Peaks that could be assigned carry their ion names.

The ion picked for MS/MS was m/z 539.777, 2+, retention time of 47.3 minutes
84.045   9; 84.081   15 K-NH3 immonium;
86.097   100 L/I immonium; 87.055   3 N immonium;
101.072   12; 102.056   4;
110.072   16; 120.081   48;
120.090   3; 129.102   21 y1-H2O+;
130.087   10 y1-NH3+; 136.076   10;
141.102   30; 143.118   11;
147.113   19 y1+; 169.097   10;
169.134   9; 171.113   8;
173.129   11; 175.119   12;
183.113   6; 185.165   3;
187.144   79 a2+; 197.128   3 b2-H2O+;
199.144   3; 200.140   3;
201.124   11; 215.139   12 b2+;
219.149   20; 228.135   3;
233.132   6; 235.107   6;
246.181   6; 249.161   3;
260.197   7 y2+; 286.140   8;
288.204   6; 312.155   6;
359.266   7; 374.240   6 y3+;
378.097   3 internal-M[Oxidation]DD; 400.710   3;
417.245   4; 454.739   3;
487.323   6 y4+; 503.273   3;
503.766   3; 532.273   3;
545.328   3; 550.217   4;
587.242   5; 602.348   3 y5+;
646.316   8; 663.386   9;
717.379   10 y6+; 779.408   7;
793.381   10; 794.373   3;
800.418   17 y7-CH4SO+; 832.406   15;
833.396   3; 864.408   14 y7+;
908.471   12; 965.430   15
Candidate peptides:
* TLM[Oxidation]DDLNIK (confidence 0.99)
Molecular formula: C45H79N11O17S | Monoisotopic mass: 1077.5376 Da | Species: Drosophila melanogaster | Neutral mass: 1077.539 Da | Residues whose order the peaks leave open: T1-L2

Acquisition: The analysed material came from Drosophila melanogaster. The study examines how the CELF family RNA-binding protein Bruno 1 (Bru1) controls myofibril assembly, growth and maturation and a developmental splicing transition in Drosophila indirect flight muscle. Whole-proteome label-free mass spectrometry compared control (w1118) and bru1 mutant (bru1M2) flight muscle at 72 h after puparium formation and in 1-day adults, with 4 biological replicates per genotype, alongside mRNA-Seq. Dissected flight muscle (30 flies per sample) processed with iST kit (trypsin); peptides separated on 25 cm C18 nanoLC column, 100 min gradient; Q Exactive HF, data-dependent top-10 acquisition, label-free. Conditions of this sample: material: flight muscle. For digestion, trypsin was used. Setup: Q Exactive HF, HCD.